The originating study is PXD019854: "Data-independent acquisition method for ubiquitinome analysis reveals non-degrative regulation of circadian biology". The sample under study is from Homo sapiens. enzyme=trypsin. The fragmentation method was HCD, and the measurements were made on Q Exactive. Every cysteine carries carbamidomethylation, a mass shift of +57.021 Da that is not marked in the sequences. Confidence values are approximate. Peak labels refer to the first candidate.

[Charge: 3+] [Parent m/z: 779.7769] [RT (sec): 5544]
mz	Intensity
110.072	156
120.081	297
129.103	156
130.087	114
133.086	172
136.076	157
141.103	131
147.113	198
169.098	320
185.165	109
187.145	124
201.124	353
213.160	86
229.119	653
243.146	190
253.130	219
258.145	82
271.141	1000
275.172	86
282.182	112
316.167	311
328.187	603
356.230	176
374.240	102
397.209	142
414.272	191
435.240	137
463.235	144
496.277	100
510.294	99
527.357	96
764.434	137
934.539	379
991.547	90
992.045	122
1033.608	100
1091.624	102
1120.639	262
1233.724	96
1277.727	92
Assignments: 147.113 y1 +K, 414.272 y4 +GPL, 527.357 y5 +I, 1091.624 y10, 1277.727 y12 +SV, 991.547 y18^2+, 356.230 b2 +LK[GG], 129.103 y1-H2O, 130.087 y1-NH3, 110.072 immonium H, 120.081 immonium F, 992.045 y18^2+ M+1
Putative IDs:
- LK[GG]PAFFLESVDAHLQIGPLK - fairly high, 90%
Chemical formula: C110H173N27O29 | Matched intensity: 22% | Cleavages seen: 6 of 19